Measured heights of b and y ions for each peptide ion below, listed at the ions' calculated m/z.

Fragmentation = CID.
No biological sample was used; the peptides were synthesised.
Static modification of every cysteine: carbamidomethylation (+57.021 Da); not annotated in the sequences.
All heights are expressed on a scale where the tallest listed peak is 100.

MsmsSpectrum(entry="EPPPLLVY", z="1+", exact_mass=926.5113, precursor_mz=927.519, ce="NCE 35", peaks=[(421.208, 57, "b4"), (647.376, 30, "b6"), (701.423, 100, "y6"), (746.445, 70, "b7")])

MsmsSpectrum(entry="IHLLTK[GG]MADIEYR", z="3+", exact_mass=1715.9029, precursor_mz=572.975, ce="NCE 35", peaks=[(175.119, 4, "y1"), (234.116, 11, "y3++"), (251.150, 37, "b2"), (289.687, 1, "b5++"), (290.658, 2, "y4++"), (338.182, 30, "y2"), (348.172, 1, "y5++"), (364.234, 28, "b3"), (383.690, 2, "y6++"), (410.756, 13, "b6++"), (449.210, 10, "y7++"), (467.225, 39, "y3"), (476.276, 29, "b7++"), (477.318, 18, "b4"), (511.794, 27, "b8++"), (578.366, 12, "b5"), (580.309, 26, "y4"), (620.803, 22, "y9++"), (625.850, 22, "b10++"), (677.345, 39, "y10++"), (690.371, 10, "b11++"), (695.336, 75, "y5"), (733.887, 100, "y11++"), (766.373, 59, "y6"), (771.903, 4, "b12++"), (802.417, 12, "y12++"), (820.504, 10, "b6"), (897.413, 20, "y7"), (951.544, 2, "b7"), (1022.582, 2, "b8")])

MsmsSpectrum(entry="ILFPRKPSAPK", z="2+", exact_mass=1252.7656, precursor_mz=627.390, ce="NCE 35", peaks=[(227.175, 19, "b2"), (244.166, 26, "y2"), (315.203, 4, "y3"), (374.244, 4, "b3"), (392.245, 4, "y7++"), (402.235, 2, "y4"), (426.776, 1, "b7++"), (440.772, 39, "y8++"), (470.292, 1, "b8++"), (471.297, 1, "b4"), (499.287, 18, "y5"), (505.811, 34, "b9++"), (514.306, 75, "y9++"), (554.337, 7, "b10++"), (570.848, 32, "y10++"), (755.493, 21, "b6"), (783.484, 4, "y7"), (852.545, 2, "b7"), (880.536, 60, "y8"), (939.577, 2, "b8"), (1010.615, 100, "b9"), (1027.605, 28, "y9"), (1107.667, 2, "b10"), (1140.689, 3, "y10")])

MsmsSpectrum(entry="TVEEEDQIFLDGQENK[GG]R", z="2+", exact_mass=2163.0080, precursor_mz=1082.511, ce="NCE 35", peaks=[(417.257, 3, "y2"), (459.209, 2, "b4"), (531.300, 11, "y3"), (588.251, 3, "b5"), (660.342, 14, "y4"), (667.347, 2, "y10++"), (703.278, 6, "b6"), (731.376, 3, "y11++"), (788.401, 8, "y5"), (831.337, 9, "b7"), (845.422, 100, "y6"), (853.411, 3, "y13++"), (917.932, 5, "y14++"), (944.421, 24, "b8"), (960.449, 60, "y7"), (982.453, 5, "y15++"), (1073.533, 17, "y8"), (1091.489, 5, "b9"), (1204.573, 12, "b10"), (1220.602, 94, "y9"), (1319.600, 10, "b11"), (1333.686, 20, "y10"), (1461.745, 12, "y11"), (1504.680, 2, "b13"), (1576.771, 8, "y12"), (1633.723, 2, "b14"), (1705.814, 2, "y13"), (1989.904, 3, "b16")])